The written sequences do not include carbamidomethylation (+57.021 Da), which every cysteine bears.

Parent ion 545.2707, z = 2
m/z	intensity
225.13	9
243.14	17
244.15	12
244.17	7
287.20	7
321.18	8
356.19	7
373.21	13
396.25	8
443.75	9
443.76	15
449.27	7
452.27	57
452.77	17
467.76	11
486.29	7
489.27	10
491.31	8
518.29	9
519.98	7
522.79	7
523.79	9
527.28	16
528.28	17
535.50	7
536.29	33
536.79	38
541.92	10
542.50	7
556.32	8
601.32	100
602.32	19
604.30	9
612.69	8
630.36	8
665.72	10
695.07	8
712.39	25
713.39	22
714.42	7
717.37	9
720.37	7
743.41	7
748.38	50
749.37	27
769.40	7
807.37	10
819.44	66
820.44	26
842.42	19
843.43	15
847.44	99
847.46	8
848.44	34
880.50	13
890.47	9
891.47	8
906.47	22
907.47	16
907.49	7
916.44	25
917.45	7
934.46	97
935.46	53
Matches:
#1 SRELDFVSH [very high]
Theoretical neutral mass: 1088.5251 Da | Precursor mass error: +1.6 ppm | Intensity explained: 51% | Backbone bonds with an ion: 7 of 8 | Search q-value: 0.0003 | Protein's organism: Homo sapiens | Observed mass: 1088.527 Da | Specificity: one end was not made by the enzyme
Fragment ions:
225.13	9	y2-H2O
243.14	17	y2
244.15	12	b2
244.17	7	?
287.20	7	?
321.18	8	?
356.19	7	b3-NH3
373.21	13	b3
396.25	8	?
443.75	9	?
443.76	15	?
449.27	7	?
452.27	57	?
452.77	17	?
467.76	11	b8++
486.29	7	b4
489.27	10	y4
491.31	8	?
518.29	9	?
519.98	7	?
522.79	7	?
523.79	9	?
527.28	16	?
528.28	17	?
535.50	7	?
536.29	33	precursor-H2O++
536.79	38	?
541.92	10	?
542.50	7	?
556.32	8	?
601.32	100	b5
602.32	19	b5 iso1
604.30	9	y5
612.69	8	?
630.36	8	?
665.72	10	?
695.07	8	?
712.39	25	?
713.39	22	?
714.42	7	?
717.37	9	y6
720.37	7	a6
743.41	7	?
748.38	50	b6
749.37	27	b6 iso1
769.40	7	?
807.37	10	?
819.44	66	?
820.44	26	?
842.42	19	?
843.43	15	?
847.44	99	b7
847.46	8	?
848.44	34	?
880.50	13	?
890.47	9	?
891.47	8	?
906.47	22	a8
907.47	16	?
907.49	7	?
916.44	25	b8-H2O
917.45	7	?
934.46	97	b8
935.46	53	b8 iso1

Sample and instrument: The sample under study is from Homo sapiens. Conditions of this sample: material: neural retina; clinical group: healthy (no visual impairment). Protein digestion was performed with chymotrypsin. Acquired on timsTOF Pro 2. Fragment masses are of low resolution, good to about 0.5 m/z.